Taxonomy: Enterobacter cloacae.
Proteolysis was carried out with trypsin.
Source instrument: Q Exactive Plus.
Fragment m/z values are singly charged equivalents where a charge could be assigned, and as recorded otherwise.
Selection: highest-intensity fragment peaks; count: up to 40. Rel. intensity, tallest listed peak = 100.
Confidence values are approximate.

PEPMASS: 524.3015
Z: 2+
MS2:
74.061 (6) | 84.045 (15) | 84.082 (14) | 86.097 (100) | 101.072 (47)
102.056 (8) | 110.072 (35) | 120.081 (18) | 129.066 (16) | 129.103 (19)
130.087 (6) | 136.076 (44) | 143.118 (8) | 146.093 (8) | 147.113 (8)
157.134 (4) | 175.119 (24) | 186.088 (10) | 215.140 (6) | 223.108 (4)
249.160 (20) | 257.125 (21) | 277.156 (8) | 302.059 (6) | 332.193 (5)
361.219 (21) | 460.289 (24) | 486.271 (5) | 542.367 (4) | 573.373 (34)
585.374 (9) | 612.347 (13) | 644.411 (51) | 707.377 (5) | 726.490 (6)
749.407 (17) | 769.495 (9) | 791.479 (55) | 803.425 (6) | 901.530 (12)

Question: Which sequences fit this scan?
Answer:
#1 AGQFALVSVR (firm)

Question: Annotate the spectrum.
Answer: imm(L/I) 86.097; y7 791.479; y6 644.411; a2 101.072; y5 573.373; y1 175.119; y4 460.289; b3 257.125; y3 361.219; imm(F) 120.081; b2 129.066; imm(Q-17) 84.045; y8-18 901.530; int(GQ) 186.088